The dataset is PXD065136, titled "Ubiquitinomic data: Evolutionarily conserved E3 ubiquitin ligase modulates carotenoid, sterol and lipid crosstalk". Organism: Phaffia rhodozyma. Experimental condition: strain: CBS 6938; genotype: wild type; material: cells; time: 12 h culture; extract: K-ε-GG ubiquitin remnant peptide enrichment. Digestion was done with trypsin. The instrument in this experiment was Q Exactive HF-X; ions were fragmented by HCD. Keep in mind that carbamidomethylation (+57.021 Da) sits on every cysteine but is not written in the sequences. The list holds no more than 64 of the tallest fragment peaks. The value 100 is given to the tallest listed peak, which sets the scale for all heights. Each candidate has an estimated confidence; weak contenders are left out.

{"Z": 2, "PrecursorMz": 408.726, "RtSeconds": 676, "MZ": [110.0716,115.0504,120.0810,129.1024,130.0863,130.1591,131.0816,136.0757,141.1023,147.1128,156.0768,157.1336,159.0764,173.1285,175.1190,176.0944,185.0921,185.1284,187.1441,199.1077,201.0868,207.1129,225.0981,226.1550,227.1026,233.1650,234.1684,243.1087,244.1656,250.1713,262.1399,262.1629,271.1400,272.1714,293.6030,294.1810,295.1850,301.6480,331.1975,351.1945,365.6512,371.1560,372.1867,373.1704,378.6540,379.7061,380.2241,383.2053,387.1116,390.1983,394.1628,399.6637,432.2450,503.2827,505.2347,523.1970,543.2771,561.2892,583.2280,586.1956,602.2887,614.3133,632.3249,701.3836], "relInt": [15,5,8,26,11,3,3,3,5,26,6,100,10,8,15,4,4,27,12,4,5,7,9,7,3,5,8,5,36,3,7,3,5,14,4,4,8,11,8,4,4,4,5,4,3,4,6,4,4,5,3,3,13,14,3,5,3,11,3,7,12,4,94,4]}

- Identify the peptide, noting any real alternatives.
  AIAETSPK (very high)

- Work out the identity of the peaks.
  147.1128 → y(1)
244.1656 → y(2)
331.1975 → y(3)
432.2450 → y(4)
561.2892 → y(5)
632.3249 → y(6)
185.1284 → b(2)
129.1024 → y(1)-H2O
130.0863 → y(1)-NH3
226.1550 → y(2)-H2O
543.2771 → y(5)-H2O
614.3133 → y(6)-H2O
157.1336 → a(2)
185.0921 → internal SP
201.0868 → internal AE

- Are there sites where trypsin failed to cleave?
  No missed sites.

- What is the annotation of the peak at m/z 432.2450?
  m/z 432.2450 is y(4): the last 4 residues (TSPK), charge 1+.

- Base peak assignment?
  Assignment for m/z 157.1336: a(2), i.e. the first 2 residues (AI), charge 1+, minus CO.

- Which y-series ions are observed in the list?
  y1, y2, y3, y4, y5 and y6.